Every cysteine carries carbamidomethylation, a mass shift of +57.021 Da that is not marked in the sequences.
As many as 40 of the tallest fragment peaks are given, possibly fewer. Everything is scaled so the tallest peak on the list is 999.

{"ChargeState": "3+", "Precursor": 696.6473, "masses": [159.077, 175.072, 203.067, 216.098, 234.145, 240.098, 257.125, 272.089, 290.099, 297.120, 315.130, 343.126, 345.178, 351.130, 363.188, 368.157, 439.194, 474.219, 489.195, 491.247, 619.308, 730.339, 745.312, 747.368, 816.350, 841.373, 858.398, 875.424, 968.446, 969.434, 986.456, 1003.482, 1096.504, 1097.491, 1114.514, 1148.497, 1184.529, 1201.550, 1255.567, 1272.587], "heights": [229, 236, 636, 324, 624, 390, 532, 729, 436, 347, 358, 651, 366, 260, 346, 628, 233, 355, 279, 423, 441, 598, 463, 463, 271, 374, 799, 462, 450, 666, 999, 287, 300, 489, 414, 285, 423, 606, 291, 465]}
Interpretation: SDSAQGQAAASQQ(-17.03)QQQQESK 0.30; or SDSAQGQAAASQQQ(-17.03)QQQESK 0.25; or SDSAQGQAAASQ(-17.03)QQQQQESK 0.15
Explained peaks (top candidate): internal-SA = 159.08, a2 = 175.07, b2 = 203.07, internal-SQ = 216.10, y2 = 234.15, internal-QQ(-17.03) = 240.10, internal-QQ = 257.13, b3-H2O = 272.09, b3 = 290.10, b4-H2O = 343.13, y3-H2O = 345.18, y3 = 363.19, internal-QQ(-17.03)Q = 368.16, y4-NH3 = 474.22, b5 = 489.20, y4 = 491.25, y5 = 619.31, y6-NH3 = 730.34, b8 = 745.31, y6 = 747.37, b9 = 816.35, y7-NH3 = 858.40, y7 = 875.42, y8-H2O = 968.45, y8-NH3 = 969.43, y8 = 986.46, y9-H2O = 1096.50, y9-NH3 = 1097.49, y9 = 1114.51, y10-NH3 = 1184.53, y10 = 1201.55, y11-NH3 = 1255.57, y11 = 1272.59

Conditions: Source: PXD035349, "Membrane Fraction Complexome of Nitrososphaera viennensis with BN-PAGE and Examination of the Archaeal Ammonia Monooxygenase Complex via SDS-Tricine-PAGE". Sample species: Nitrososphaera viennensis EN76. Digestion was done with trypsin. Analysis was carried out on Q Exactive HF. Where isotope peaks gave a fragment's charge, it was converted to its singly charged m/z.